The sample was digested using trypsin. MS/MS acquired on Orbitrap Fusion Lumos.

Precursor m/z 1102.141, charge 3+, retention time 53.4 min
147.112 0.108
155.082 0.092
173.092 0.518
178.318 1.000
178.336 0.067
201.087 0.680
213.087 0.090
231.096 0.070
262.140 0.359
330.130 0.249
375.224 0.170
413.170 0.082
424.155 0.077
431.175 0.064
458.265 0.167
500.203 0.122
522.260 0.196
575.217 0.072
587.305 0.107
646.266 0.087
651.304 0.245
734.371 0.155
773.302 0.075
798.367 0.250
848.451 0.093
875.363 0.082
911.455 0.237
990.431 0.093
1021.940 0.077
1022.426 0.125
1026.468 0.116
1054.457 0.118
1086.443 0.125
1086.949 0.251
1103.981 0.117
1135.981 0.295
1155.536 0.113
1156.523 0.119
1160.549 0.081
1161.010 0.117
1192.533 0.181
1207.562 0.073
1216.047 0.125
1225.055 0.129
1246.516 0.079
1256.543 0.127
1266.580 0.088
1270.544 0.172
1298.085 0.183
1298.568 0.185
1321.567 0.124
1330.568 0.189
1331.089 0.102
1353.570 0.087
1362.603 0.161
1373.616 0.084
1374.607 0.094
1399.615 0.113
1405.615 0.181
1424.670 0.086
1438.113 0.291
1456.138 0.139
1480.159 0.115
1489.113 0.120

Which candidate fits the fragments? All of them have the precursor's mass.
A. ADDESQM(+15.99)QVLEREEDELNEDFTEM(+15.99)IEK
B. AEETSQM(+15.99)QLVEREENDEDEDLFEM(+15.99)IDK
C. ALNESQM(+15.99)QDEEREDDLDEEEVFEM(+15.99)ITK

Option B, AEETSQM(+15.99)QLVEREENDEDEDLFEM(+15.99)IDK. Totals of matched b and y ions: 3 for A, 20 for B and 1 for C.

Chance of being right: 99%
Peaks accounted for: y1 = 147.112 | a2 = 173.092 | b2 = 201.087 | int ET-H2O = 213.087 | int ET = 231.096 | y2 = 262.140 | b3 = 330.130 | y3 = 375.224 | b4-H2O = 413.170 | int FEM(+15.99) = 424.155 | b4 = 431.175 | y4-CH4SO = 458.265 | b5-H2O = 500.203 | y4 = 522.260 | y5-CH4SO = 587.305 | b6 = 646.266 | y5 = 651.304 | y6-CH4SO = 734.371 | y6 = 798.367 | y7 = 911.455 | y16(2+) = 1021.940 | y8 = 1026.468 | y17-CH4SO(2+) = 1054.457 | y17(2+) = 1086.443 | y17(2+) iso1 = 1086.949 | y18-CH4SO(2+) = 1103.981 | y18(2+) = 1135.981 | y9 = 1155.536 | y19(2+) = 1192.533 | y20(2+) = 1256.543 | y10 = 1270.544 | y21-NH3(2+) = 1321.567 | y11 = 1399.615